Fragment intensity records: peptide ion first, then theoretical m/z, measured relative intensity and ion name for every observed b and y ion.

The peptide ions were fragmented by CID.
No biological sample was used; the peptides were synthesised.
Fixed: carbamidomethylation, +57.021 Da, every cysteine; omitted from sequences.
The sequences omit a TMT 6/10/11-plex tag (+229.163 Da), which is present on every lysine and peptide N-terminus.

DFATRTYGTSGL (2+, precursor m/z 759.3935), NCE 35
1386.685   20 b11
1242.632   50 b9
1173.590   1000 y11
1141.584   50 b8
1084.562   70 b7
1026.521   330 y10
955.484   230 y9
921.499   50 b6
854.437   140 y8
820.451   130 b5
698.336   40 y7
693.846   560 b11^2
665.335   470 b10^2
664.350   220 b4
621.819   320 b9^2
597.288   50 y6
587.299   100 y11^2
571.296   130 b8^2
563.303   310 b3
542.785   100 b7^2
492.266   260 b2
461.253   90 b6^2
434.225   40 y5
377.203   20 y4
345.197   680 b1
276.155   40 y3

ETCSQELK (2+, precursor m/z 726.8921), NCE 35
1094.571   830 y7
1077.508   770 b7
993.524   370 y6
964.424   990 b6
835.382   340 b5
833.493   510 y5
746.461   190 y4
707.323   310 b4
620.291   320 b3
618.402   390 y3
547.789   70 y7^2
497.265   50 y6^2
489.360   1000 y2
460.260   260 b2
417.250   30 y5^2
376.276   970 y1
373.734   30 y4^2
359.213   530 b1

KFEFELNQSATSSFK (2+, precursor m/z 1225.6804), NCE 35
1928.017   30 b13
1863.933   200 y14
1840.984   20 b12
1753.953   200 b11
1716.864   40 y13
1652.905   180 b10
1587.822   260 y12
1581.868   120 b9
1494.836   230 b8
1440.753   170 y11
1366.777   250 b7
1311.711   410 y10
1252.734   280 b6
1198.627   410 y9
1139.650   1000 b5
1084.584   220 y8
1038.046   100 b14^2
1010.608   170 b4
956.525   510 y7
932.470   30 y14^2
920.996   10 b12^2
877.480   30 b11^2
869.493   210 y6
863.539   450 b3
826.956   50 b10^2
798.456   290 y5
791.438   80 b9^2
747.922   50 b8^2
734.497   190 b2
697.408   380 y4
683.892   30 b7^2
610.376   330 y3
587.428   470 b1
542.795   20 y8^2
523.344   190 y2
376.276   190 y1

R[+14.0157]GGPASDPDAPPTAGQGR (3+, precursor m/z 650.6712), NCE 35
1167.596   70 b10
1096.558   20 b9
1066.528   320 y11
888.447   30 b17^2
884.479   80 b7
854.448   150 y9
783.411   170 y8
769.452   10 b6
767.397   20 b14^2
686.358   100 y7
682.420   10 b5
634.797   220 y13^2
632.828   210 b11^2
611.383   30 b4
591.281   20 y12^2
589.305   50 y6
584.301   200 b10^2
548.783   400 b9^2
533.767   50 y11^2
491.269   30 b8^2
488.258   20 y5
457.308   10 b2
442.743   1000 b7^2
427.728   10 y9^2
417.220   20 y4
392.209   170 y8^2
385.230   10 b6^2
343.683   20 y7^2

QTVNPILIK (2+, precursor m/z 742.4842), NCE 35
1126.740   370 y8
1108.693   390 b8
1025.692   180 y7
995.609   390 b7
926.624   640 y6
882.525   280 b6
812.581   950 y5
769.441   70 b5
715.528   80 y4
672.388   1000 b4
602.444   370 y3
558.345   460 b3
513.350   10 y7^2
489.360   440 y2
459.276   300 b2
376.276   560 y1
358.229   270 b1

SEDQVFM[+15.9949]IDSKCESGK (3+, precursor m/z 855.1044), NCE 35
1310.614   154 b9
1002.021   154 y13^2
809.402   77 y5
788.399   77 b5
627.350   1000 y7^2
561.272   308 b3
520.329   77 y3

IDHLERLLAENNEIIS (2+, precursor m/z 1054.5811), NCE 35
1765.908   58 y15
1650.881   186 y14
1533.859   12 b11
1513.822   23 y13
1419.816   70 b10
1400.738   58 y12
1290.773   105 b9
1271.695   35 y11
1219.736   186 b8
1115.594   23 y10
1106.652   23 b7
1002.510   500 y9
1002.060   640 b15^2
993.568   163 b6
945.518   1000 b14^2
889.426   965 y8
883.458   58 y15^2
837.467   814 b5
825.944   58 y14^2
824.454   256 b12^2
818.389   163 y7
767.433   58 b11^2
757.415   604 y13^2
710.411   163 b10^2
708.424   35 b4
689.346   23 y6
645.890   12 b9^2
636.351   35 y11^2
610.372   35 b8^2
595.340   58 b3
458.281   174 b2
343.254   58 b1

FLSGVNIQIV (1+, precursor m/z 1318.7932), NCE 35
1201.714   990 b9
1088.630   1000 b8
960.572   680 b7
942.562   30 y9
847.488   590 b6
829.478   20 y8
733.445   300 b5
634.376   140 b4
577.355   100 b3
490.323   90 b2
377.239   20 b1